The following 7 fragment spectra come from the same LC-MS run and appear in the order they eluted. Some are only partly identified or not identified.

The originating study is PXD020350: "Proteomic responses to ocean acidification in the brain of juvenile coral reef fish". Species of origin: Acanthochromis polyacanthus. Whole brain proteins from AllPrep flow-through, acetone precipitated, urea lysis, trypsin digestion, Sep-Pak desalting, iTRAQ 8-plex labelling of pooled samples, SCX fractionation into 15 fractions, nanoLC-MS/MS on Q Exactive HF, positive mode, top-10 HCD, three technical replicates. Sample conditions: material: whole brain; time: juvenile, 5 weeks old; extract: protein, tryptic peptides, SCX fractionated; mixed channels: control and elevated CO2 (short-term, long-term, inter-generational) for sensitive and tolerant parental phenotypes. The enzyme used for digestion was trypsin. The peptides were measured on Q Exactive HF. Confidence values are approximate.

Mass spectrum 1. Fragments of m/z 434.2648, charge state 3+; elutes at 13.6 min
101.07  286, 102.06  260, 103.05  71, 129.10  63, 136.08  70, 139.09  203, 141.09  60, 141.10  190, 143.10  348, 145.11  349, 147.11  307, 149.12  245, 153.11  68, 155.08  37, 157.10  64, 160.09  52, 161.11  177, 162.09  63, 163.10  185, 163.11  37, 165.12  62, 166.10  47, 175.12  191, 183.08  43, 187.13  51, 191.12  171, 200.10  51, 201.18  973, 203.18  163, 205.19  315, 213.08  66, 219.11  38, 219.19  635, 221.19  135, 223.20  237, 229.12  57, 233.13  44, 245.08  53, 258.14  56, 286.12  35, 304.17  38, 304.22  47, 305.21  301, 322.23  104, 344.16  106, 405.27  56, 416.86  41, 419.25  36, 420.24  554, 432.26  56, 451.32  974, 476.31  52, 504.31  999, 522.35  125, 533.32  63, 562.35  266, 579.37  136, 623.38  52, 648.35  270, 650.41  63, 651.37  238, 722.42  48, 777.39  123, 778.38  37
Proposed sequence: no reliable match

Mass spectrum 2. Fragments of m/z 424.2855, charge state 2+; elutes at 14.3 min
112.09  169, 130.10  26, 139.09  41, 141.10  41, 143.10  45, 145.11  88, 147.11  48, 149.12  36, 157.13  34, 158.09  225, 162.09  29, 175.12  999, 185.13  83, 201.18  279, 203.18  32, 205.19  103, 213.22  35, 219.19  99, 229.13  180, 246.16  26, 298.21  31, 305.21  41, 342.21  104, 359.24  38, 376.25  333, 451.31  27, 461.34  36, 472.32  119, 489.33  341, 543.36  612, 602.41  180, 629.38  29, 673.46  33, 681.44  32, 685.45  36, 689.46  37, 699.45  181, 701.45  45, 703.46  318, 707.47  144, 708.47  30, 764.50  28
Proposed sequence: no reliable match

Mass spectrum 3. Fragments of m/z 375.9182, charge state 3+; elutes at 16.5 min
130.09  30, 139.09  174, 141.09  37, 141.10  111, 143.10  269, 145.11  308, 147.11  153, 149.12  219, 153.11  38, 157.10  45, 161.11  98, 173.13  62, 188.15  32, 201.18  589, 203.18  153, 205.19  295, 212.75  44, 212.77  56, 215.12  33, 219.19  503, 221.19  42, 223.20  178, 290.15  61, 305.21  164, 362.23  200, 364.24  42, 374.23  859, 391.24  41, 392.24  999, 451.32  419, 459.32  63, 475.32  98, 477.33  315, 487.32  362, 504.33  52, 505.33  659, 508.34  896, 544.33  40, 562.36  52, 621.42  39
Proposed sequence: none found

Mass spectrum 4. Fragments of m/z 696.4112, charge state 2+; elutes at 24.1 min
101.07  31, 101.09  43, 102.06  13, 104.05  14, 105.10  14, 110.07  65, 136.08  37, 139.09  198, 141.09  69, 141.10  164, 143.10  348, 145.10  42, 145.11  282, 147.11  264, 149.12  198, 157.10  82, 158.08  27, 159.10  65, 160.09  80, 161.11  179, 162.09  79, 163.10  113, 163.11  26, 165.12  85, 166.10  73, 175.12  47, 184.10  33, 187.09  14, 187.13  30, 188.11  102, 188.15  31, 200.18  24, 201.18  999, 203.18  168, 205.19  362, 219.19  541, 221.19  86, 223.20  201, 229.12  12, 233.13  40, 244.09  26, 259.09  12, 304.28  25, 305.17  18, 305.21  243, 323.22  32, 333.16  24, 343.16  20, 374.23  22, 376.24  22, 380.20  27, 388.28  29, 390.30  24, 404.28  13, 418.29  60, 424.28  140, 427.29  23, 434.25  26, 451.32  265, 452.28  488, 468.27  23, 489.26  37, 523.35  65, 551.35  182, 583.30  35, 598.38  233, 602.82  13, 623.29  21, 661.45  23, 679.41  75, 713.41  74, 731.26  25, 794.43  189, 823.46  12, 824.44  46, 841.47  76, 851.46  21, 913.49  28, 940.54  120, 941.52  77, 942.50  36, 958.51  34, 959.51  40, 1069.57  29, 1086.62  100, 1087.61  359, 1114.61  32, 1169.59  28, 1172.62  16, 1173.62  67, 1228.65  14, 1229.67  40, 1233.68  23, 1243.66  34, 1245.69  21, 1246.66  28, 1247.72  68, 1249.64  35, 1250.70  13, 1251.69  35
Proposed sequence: unknown

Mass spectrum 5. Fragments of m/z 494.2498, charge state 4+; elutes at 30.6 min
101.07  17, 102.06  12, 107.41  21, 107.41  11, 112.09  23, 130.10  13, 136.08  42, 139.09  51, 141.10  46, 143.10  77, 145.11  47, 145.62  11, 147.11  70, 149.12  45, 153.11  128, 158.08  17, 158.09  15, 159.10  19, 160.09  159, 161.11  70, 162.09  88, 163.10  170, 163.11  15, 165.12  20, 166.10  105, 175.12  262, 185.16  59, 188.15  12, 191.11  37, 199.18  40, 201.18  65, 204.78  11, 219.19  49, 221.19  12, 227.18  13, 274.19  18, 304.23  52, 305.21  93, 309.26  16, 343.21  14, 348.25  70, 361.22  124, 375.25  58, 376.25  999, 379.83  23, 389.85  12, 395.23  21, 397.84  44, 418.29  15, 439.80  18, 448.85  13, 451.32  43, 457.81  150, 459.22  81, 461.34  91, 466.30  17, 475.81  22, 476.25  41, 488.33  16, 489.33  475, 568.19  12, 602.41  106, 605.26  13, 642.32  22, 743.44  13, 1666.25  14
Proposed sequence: no peptide assigned

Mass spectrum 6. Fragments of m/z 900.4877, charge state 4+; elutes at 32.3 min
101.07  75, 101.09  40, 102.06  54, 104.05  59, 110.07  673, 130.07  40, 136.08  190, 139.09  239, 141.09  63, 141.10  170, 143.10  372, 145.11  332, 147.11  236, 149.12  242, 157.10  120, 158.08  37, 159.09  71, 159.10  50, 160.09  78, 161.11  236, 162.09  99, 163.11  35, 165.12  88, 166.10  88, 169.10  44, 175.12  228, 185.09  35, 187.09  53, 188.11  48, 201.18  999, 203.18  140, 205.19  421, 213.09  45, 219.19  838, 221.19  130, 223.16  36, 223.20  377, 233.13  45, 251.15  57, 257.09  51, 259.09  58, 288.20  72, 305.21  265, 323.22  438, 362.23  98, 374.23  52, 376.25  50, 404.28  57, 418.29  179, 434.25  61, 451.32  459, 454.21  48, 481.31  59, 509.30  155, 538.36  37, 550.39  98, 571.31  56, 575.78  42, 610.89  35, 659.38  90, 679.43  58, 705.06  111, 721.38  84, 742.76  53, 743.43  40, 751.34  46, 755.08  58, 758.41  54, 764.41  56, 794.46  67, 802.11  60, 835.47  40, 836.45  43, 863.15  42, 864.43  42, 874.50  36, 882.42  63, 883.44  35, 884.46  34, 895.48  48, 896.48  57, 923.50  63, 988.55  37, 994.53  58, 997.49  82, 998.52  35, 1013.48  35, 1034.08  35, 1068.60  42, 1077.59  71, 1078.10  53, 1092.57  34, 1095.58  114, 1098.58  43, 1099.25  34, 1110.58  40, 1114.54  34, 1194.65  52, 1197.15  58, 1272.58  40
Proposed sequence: unidentified

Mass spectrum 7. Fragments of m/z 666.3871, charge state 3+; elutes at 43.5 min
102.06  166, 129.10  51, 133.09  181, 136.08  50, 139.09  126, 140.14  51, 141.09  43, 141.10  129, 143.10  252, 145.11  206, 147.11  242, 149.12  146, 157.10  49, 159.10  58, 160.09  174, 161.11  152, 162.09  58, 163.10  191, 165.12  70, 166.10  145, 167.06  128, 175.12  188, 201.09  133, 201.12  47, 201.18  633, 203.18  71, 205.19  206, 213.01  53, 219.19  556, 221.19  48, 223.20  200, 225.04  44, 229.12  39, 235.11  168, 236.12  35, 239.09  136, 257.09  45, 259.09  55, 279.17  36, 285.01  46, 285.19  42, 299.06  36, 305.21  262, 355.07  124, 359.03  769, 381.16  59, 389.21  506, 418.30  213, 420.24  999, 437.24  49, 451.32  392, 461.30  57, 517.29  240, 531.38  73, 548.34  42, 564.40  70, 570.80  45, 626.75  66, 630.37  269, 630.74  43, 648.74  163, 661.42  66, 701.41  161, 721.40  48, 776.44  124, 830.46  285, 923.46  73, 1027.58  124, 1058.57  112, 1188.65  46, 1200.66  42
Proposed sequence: (itraq8)-DPLAELDLK(itraq8)DFL
Certainty: fair, 70%
Ions assigned:
102.06  Imm-E
279.17  y2+
305.21  cleaved tag
420.24  b1+
517.29  b2+
630.37  b3+
701.41  b4+
830.46  b5+
1058.57  b7+